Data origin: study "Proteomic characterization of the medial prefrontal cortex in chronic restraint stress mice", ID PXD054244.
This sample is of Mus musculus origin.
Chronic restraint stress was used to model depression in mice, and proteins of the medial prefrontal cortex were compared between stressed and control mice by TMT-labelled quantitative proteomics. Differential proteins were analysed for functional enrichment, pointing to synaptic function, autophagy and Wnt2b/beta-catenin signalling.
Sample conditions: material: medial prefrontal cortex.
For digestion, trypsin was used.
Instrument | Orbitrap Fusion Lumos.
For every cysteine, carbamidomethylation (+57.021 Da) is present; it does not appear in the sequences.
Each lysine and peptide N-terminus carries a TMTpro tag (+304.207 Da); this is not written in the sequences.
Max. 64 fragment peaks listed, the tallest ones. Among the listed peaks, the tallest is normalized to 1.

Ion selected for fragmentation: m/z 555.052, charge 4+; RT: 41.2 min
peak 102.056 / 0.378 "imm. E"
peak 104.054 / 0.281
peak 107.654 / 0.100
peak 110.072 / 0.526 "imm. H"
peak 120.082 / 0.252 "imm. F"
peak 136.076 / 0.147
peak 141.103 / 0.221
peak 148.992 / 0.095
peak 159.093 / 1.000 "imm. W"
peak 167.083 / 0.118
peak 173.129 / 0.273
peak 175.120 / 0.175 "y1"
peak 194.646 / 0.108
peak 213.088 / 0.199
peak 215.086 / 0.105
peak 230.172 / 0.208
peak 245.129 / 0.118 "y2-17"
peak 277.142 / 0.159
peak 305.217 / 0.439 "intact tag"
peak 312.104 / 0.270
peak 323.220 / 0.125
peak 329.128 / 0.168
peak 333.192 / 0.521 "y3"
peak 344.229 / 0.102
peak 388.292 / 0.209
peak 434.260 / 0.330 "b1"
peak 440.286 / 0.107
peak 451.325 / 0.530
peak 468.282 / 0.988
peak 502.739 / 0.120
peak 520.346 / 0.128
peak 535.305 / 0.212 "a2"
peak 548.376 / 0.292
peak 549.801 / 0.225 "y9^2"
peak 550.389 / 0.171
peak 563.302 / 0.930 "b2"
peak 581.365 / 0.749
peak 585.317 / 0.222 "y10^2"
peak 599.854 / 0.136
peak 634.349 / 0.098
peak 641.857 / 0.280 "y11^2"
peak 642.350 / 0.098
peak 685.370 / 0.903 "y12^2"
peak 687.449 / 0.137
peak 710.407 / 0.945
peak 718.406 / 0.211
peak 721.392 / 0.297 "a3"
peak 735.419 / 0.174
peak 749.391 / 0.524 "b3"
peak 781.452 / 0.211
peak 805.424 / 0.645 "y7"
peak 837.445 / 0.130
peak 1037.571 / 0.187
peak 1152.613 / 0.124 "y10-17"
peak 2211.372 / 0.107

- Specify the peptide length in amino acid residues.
  Peptide length = 16 residues.

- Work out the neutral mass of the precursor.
  Evaluating 4 × (m/z − 1.00728) gives 2216.179 Da.

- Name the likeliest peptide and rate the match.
  EEWVSLAHRPFLDASR - secure

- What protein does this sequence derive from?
  Alpha-1,2-mannosyltransferase ALG9 (Alg9, Q8VDI9), residues 556 to 571.

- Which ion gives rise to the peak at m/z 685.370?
  The peak at m/z 685.370 is assigned to y12^2, which represents the last 12 residues (SLAHRPFLDASR), charge 2+.